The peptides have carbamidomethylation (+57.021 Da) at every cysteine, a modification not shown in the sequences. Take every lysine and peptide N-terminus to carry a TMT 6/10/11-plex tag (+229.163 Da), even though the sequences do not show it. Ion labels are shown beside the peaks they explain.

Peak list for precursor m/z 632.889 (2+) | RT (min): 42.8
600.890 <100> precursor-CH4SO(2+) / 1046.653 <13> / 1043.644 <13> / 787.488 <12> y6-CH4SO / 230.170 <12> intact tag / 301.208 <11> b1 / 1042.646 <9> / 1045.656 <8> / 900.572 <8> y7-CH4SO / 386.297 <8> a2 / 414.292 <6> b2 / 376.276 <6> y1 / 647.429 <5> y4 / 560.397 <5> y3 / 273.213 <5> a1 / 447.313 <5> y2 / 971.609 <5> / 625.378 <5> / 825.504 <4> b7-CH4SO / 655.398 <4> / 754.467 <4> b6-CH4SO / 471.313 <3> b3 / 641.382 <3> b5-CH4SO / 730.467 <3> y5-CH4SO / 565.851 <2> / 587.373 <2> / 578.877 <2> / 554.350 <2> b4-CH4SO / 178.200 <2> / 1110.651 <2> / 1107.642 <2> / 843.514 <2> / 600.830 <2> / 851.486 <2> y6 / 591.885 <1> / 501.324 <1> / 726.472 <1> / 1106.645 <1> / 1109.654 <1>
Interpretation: AIGM(ox)SLAK 99%
Molecular formula: C50[13C]8H103N11[15N]2O15S; Monoisotopic mass: 1263.7626 Da; Bonds covered: 7 of 7; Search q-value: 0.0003; Protein's organism: Mus musculus; Order taken from the database: none

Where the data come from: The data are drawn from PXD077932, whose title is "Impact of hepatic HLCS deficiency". The sample was prepared from Mus musculus. Cleaved with trypsin. MS/MS on Orbitrap Fusion Lumos, fragmentation by HCD.